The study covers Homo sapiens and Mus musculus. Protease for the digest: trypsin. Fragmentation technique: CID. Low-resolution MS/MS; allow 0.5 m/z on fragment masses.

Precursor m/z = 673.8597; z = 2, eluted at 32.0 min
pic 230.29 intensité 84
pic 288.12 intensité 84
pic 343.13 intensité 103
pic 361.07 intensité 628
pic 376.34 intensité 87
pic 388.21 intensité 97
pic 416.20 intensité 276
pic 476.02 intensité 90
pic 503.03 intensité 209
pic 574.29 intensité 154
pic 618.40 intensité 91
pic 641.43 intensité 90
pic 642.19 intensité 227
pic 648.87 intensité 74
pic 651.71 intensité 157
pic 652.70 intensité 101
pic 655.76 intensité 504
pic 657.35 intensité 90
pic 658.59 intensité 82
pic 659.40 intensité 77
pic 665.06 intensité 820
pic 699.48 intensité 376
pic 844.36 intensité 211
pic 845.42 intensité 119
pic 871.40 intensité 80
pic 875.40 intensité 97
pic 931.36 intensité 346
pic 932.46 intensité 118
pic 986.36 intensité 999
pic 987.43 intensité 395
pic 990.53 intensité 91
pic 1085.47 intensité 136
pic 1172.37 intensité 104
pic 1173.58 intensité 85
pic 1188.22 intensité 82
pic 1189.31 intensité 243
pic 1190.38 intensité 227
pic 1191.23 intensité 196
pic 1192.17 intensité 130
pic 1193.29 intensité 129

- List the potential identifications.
  - [TMT6plex]-GESPVTADVSR 99%

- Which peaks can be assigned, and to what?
  986.36 b8; 665.06 prec-H2O^2; 361.07 y3; 987.43 b8 13C; 931.36 y9; 416.20 b2; 844.36 y8; 503.03 b3; 1085.47 b9; 845.42 y8 13C; 932.46 y9 13C; 1172.37 b10; 343.13 y3-H2O; 388.21 a2; 476.02 y4; 871.40 b7

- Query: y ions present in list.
  y3, y4, y8 and y9.